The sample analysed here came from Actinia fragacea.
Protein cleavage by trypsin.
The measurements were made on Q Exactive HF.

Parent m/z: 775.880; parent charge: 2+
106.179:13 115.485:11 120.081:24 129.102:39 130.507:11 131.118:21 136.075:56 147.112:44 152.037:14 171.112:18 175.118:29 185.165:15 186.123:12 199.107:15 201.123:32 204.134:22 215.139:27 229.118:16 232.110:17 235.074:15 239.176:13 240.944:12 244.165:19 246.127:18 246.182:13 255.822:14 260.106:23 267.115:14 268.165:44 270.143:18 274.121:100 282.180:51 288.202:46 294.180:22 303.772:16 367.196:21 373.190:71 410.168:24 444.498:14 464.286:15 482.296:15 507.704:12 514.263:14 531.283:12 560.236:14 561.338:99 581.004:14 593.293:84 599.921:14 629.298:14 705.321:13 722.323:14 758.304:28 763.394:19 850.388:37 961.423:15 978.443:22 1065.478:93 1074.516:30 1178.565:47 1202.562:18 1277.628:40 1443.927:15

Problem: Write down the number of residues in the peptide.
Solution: The peptide is 14 residues long.

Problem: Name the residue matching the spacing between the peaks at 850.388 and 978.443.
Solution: They sit 128.055 apart, and that matches glutamine (Q) (residue mass 128.059).

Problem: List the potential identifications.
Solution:
  IC(cam)VISQGAEPDSFK (0.99)

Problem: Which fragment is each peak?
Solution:
| m/z | ion |
|---|---|
| 274.121 | b2 |
| 1065.478 | y10 |
| 593.293 | y5 |
| 373.190 | b3 |
| 1178.565 | y11 |
| 147.112 | y1 |
| 1277.628 | y12 |
| 129.102 | y1-H2O |
| 850.388 | y8 |
| 120.081 | Imm-F |
| 978.443 | y9 |
| 294.180 | y2 |
| 246.127 | a2 |
| 961.423 | y9-NH3 |
| 722.323 | y6 |

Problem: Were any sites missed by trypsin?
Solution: The peptide contains none.

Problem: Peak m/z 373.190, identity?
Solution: The peak at m/z 373.190 is b3: the first 3 residues (ICV), charge 1+.

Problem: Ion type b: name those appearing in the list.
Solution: b2 and b3.

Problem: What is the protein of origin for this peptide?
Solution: Adseverin-like (LOC116296709, A0A6P8I6H3, Actinia tenebrosa), residues 722 to 735.